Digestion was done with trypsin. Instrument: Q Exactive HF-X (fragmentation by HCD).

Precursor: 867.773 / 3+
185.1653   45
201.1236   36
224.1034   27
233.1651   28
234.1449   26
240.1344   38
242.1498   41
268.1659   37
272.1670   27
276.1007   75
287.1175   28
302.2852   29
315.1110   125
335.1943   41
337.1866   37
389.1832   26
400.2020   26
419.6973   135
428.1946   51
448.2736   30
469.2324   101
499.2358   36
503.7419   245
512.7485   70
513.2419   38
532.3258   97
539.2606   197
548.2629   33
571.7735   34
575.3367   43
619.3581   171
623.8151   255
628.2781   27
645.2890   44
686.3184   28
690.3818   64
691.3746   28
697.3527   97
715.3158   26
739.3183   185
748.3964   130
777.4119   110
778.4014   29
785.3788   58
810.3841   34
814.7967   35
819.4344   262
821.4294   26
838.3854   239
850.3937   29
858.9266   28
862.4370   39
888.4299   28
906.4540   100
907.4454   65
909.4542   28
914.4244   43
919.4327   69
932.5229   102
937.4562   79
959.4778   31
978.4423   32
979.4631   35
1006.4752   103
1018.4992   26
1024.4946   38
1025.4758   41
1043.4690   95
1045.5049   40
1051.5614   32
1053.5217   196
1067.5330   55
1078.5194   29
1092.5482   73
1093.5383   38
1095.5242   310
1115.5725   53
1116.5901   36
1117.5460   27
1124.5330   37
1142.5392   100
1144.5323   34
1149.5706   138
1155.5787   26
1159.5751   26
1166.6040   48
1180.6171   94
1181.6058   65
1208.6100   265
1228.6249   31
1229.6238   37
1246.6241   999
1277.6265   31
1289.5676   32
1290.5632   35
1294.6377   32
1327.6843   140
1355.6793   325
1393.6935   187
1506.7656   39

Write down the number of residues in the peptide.
24 amino acid residues.

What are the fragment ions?
y4 = 532.3258, y5 +S = 619.3581, y6 +E = 748.3964, y7 +A = 819.4344, y8 +I = 932.5229, y9 +C(+57.02) = 1092.5482, y10 +G = 1149.5706, y11 +P = 1246.6241, y11++ = 623.8151, y12 +F = 1393.6935, y12++ = 697.3527, y13 +L = 1506.7656, b7 = 739.3183, b8 +V = 838.3854, b8++ = 419.6973, b9 +V = 937.4562, b9++ = 469.2324, b10 +S = 1024.4946, b10++ = 512.7485, b11 +A = 1095.5242, b11++ = 548.2629, b12 +L = 1208.6100, b13 +F = 1355.6793, y11-H2O = 1228.6249, b10-H2O = 1006.4752, b10-H2O++ = 503.7419, b11-H2O++ = 539.2606, a11 = 1067.5330, a12 = 1180.6171, a13 = 1327.6843, PGC(+57.02) internal = 315.1110, PGC(+57.02)I internal = 428.1946, PGC(+57.02)IA internal = 499.2358, PGC(+57.02)IAE internal = 628.2781, y11-H2O iso1 = 1229.6238

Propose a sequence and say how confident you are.
RYSSGGMVVSALFPGC(+57.02)IAESPLFR, 99%